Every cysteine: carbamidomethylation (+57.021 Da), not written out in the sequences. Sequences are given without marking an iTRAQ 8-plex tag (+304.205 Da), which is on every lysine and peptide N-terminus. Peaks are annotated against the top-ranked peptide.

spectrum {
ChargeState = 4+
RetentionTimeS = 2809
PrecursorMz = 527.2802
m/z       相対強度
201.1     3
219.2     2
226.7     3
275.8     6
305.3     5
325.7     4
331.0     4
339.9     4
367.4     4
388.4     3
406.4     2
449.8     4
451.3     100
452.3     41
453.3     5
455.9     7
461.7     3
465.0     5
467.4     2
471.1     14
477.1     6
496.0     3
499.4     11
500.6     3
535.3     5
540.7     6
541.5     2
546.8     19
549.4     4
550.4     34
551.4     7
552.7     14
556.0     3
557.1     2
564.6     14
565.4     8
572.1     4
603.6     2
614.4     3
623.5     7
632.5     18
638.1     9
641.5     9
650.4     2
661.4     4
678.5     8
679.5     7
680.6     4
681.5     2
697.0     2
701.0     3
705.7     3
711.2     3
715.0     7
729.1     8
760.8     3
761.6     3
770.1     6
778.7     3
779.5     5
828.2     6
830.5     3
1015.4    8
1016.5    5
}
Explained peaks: 451.3 -> y1 | 550.4 -> y2 | 499.4 -> y6(2+) | 614.4 -> y8(2+) | 729.1 -> y10(2+) | 549.4 -> b2 | 650.4 -> b3 | 641.5 -> b9(2+) | 632.5 -> b3-H2O or b9-H2O(2+) | 678.5 -> y3 or y9(2+) | 551.4 -> y2 isotope
Sequence: M(+15.99)PTTQETDGFQVK (firm)
Molecular formula: C77[13C]14H148N22[15N]2O30S | Calculated mass: 2105.0924 Da | Cleavages seen: 7 of 12 | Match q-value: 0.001 | Precursor neutral mass: 2105.092 Da | Stretches of unproven order: M1-P2, T4-Q5, E6-T7, D8-G9, F10-Q11

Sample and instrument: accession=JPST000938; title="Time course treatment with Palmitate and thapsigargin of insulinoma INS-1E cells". The specimen is from Rattus rattus. The sample was digested using trypsin. MS/MS on LTQ Orbitrap Velos, fragmentation by CID. Fragment tolerance: 0.5 m/z.